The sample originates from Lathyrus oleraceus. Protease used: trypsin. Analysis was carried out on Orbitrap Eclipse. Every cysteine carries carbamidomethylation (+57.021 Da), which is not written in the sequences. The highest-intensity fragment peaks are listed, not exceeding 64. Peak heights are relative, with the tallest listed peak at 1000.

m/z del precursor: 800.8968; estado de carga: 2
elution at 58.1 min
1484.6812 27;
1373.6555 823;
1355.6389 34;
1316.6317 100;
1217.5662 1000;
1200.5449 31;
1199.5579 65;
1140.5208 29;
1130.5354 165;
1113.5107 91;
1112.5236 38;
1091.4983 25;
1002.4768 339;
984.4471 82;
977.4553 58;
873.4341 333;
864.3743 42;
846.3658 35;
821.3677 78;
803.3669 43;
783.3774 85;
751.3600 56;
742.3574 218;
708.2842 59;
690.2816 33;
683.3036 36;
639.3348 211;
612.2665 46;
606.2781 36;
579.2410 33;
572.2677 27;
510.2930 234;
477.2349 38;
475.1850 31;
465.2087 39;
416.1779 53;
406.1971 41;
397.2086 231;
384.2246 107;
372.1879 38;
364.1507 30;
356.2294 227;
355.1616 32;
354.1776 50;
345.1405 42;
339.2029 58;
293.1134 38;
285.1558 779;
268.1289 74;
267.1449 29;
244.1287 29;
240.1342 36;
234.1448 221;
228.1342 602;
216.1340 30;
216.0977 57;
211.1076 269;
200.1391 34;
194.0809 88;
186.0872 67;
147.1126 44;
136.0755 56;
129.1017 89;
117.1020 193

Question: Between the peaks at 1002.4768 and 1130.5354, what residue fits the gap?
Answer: gap=128.0586; residue=glutamine (Q); residue mass=128.0586

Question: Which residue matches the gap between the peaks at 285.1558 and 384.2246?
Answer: The residue mass of valine (V) is 99.0684, which matches the gap of 99.0688.

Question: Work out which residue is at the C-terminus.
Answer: Lysine (K)

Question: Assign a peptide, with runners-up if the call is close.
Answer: VQGVSQEAYELYSK [confident]

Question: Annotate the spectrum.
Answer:
147.11: y1
234.14: y2
397.21: y3
510.29: y4
639.33: y5
873.43: y7
1002.48: y8
1130.54: y9
1217.57: y10
1316.63: y11
1373.66: y12
751.36: y13++
228.13: b2
285.16: b3
384.22: b4
1091.50: b10
129.10: y1-H2O
216.13: y2-H2O
1112.52: y9-H2O
1113.51: y9-NH3
1199.56: y10-H2O
1200.54: y10-NH3
1355.64: y12-H2O
1484.68: y13-NH3
742.36: y13-H2O++
211.11: b2-NH3
267.14: b3-H2O
268.13: b3-NH3
200.14: a2
356.23: a4
186.09: int. QG
216.10: int. SQ
244.13: int. GVS
293.11: int. YE
345.14: int. SQE
364.15: int. EAY
372.19: int. QGVS
406.20: int. YEL
416.18: int. SQEA
477.23: int. AYEL
136.08: imm(Y)

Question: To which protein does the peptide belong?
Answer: Protein FATTY ACID EXPORT 3, chloroplastic (KIW84_033921, A0A9D4XY60, Pisum sativum), residues 105 to 118 (other genes whose proteins hold it: 1).

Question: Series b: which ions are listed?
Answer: b2, b3, b4 and b10.

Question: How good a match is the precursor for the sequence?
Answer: The deviation from the calculated m/z of 800.8963 is +0.6 ppm.